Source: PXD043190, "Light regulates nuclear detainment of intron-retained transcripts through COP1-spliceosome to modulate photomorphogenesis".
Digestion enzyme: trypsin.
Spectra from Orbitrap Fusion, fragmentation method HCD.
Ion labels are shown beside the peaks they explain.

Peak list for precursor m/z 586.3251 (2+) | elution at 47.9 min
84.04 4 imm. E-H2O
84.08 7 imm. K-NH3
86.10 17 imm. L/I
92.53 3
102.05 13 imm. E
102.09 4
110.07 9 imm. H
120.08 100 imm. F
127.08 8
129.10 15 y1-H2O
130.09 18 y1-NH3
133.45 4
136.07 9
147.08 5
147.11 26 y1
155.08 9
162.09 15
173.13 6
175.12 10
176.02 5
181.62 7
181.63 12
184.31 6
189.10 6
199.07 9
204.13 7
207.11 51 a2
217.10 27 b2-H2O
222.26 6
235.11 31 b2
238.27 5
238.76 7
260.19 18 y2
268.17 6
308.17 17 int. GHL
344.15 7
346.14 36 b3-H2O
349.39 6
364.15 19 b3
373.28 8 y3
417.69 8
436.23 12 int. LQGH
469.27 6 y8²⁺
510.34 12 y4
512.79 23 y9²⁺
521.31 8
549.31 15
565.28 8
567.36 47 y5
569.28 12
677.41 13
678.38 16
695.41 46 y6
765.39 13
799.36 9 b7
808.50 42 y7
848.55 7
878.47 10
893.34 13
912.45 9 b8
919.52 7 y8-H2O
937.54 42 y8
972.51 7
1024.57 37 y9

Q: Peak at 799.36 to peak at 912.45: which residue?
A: A gap of 113.09 fits leucine or isoleucine (L/I), residue mass 113.08.

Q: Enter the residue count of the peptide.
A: Peptide length = 10 residues.

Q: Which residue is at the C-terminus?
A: Lysine, K.

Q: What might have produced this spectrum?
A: FSELQGHLIK (prob. 99%)

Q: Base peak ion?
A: m/z 120.08 is labelled imm. F, which refers to the immonium ion of phenylalanine.

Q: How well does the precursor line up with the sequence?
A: Using the theoretical m/z of 586.3271, one obtains an error of -3.5 ppm.

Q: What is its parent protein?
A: Phospholipase D delta (PLDDELTA, Q9C5Y0), residues 818 to 827; the same sequence is also encoded elsewhere (other genes: 1).